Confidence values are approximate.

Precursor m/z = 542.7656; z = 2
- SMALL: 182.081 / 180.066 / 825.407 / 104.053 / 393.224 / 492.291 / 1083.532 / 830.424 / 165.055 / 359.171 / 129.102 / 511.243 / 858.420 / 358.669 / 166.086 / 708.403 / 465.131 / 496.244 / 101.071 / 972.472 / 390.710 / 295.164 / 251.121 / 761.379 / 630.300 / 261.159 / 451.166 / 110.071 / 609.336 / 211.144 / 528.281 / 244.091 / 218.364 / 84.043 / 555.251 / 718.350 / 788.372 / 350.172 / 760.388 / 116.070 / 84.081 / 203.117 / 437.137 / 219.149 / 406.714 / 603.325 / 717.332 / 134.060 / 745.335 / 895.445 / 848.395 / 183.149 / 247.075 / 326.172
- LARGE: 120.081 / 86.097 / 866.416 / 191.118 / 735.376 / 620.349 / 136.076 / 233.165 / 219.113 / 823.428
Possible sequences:
#1 AFMDQVRAF - 99%
Mods: none
Formula: C49H73N13O13S
Calculated monoisotopic mass: 1083.5172 Da
Precursor mass error: -0.5 ppm
Backbone bonds with an ion: 6 of 8
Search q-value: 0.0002
Protein match: Nuclear receptor subfamily 2 group F member 6 (NR2F6, P10588)
Protein positions: 277-285
Measured neutral mass: 1083.517 Da
Residues the ladder does not order: A1-F2, R7-A8
Ion assignments:
* 84.043 = Imm-Q-NH3
* 101.071 = Imm-Q
* 104.053 = Imm-M
* 120.081 = Imm-F
* 166.086 = y1
* 191.118 = a2
* 219.113 = b2
* 244.091 = internal DQ
* 247.075 = internal MD
* 393.224 = y3
* 492.291 = y4
* 603.325 = y5-NH3
* 620.349 = y5
* 718.350 = y6-NH3
* 735.376 = y6
* 866.416 = y7

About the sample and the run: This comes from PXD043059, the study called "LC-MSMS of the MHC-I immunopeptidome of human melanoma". Biological source: Homo sapiens. The sample: extract: MHC class I immunoprecipitated peptides. Was there a digestion step? No, the peptides were measured without protease treatment. Run on orbitrap.